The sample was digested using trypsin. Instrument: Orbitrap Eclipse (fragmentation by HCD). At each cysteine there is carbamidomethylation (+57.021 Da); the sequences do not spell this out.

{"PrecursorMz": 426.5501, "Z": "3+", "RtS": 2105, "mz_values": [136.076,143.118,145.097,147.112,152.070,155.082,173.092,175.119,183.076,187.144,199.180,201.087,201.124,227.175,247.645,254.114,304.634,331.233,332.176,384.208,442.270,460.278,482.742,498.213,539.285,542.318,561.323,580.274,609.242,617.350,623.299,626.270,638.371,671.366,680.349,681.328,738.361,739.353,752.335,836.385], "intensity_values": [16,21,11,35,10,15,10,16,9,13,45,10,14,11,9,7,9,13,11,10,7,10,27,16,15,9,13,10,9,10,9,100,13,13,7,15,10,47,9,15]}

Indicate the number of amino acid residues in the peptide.
The peptide has 11 residues.

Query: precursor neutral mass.
Result 1276.628 Da; calc: (m/z − 1.00728) × 3.

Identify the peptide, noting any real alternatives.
{"EAIKDCTEALK": 0.99}

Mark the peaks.
y1+ at 147.112 | a2+ at 173.092 | b2-H2O+ at 183.076 | b2+ at 201.087 | y3+ at 331.233 | b4+ at 442.270 | y4+ at 460.278 | y8++ at 482.742 | y9++ at 539.285 | y5+ at 561.323 | y7+ at 836.385

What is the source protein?
Mitochondrial import receptor subunit TOM34 (Tomm34, A0A3L7HDR5), residues 243 to 253; the same sequence is also encoded elsewhere (other genes: 1).

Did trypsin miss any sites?
After K4; 1 in total.

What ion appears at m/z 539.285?
For m/z 539.285, the assignment is y9++: the last 9 residues (IKDCTEALK), charge 2+.